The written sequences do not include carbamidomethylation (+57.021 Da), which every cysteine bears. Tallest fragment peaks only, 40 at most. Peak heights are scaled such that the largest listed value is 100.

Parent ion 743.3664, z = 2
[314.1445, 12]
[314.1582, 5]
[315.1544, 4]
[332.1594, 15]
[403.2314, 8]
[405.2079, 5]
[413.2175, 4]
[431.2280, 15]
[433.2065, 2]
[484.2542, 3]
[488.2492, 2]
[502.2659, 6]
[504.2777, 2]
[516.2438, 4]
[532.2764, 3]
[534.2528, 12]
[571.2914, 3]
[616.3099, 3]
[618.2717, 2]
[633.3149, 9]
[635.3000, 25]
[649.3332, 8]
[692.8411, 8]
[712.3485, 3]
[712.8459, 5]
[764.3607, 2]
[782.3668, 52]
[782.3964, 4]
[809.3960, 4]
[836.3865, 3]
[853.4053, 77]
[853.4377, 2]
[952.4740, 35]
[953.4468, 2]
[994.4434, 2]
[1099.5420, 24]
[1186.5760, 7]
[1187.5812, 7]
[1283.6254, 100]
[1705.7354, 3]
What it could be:
* TTPSFVAFTETER	very high, 99%
Modified residues: none
Share of listed intensity explained: 83%
Species: Schizosaccharomyces pombe
Neutral mass: 1484.718 Da
Interpreted peaks: 1283.6254 (y11); 853.4053 (y7); 782.3668 (y6); 952.4740 (b9); 635.3000 (y5); 1099.5420 (y9); 431.2280 (internal-PSFV); 332.1594 (internal-PSF); 534.2528 (b5); 649.3332 (internal-PSFVAF); 692.8411 (y12^2+); 1187.5812 (y10 iso1); 1186.5760 (y10); 502.2659 (internal-PSFVA); 405.2079 (y3); 516.2438 (b5-H2O); 836.3865 (y7-NH3); 433.2065 (internal-TPSF); 618.2717 (y5-NH3); 764.3607 (y6-H2O)

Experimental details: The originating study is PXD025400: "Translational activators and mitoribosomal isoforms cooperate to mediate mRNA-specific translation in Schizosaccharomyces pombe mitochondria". Species of origin: Schizosaccharomyces pombe 927. Anti-cMyc immunoprecipitation from mitochondria (Mg2+), short SDS-PAGE migration, Coomassie staining, in-gel trypsin digestion; nanoElute C18 Aurora column 100 min gradient, timsTOF Pro PASEF DDA, m/z 100-1700. The sample: material: mitochondria; extract: anti-cMyc immunoprecipitate. The protease used was trypsin. The measurements were made on timsTOF Pro.